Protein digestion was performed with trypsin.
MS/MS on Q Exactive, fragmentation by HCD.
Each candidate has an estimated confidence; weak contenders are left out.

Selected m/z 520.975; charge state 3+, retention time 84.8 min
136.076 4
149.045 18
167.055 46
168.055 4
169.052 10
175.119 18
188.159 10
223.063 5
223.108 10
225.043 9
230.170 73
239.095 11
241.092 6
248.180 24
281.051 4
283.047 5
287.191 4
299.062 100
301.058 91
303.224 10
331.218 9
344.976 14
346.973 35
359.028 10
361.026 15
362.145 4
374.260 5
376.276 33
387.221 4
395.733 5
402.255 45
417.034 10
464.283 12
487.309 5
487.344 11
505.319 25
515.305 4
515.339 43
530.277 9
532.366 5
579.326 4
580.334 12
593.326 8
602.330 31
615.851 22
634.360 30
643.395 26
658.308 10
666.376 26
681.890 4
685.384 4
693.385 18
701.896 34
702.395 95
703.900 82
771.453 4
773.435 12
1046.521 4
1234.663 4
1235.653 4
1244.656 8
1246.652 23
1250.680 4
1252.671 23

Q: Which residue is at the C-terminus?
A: Lysine (K).

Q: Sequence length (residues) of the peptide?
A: Number of residues: 9.

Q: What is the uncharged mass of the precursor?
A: 1559.903 Da = 3 × (m/z − 1.00728).

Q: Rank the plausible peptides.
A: (tmt)-TALQQREEK(tmt) (99%)

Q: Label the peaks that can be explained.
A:
y1 376.276
y2 505.319
y3 634.360
y4²⁺ 395.733
y7²⁺ 580.334
y8²⁺ 615.851
b1 331.218
b2 402.255
b3 515.339
b4 643.395
b5 771.453
b6²⁺ 464.283
b8²⁺ 593.326
y2-H2O 487.309
y4-NH3 773.435
y4-NH3²⁺ 387.221
a1 303.224
a2 374.260
a3 487.344
p-NH3³⁺ 515.305
tag ion 230.170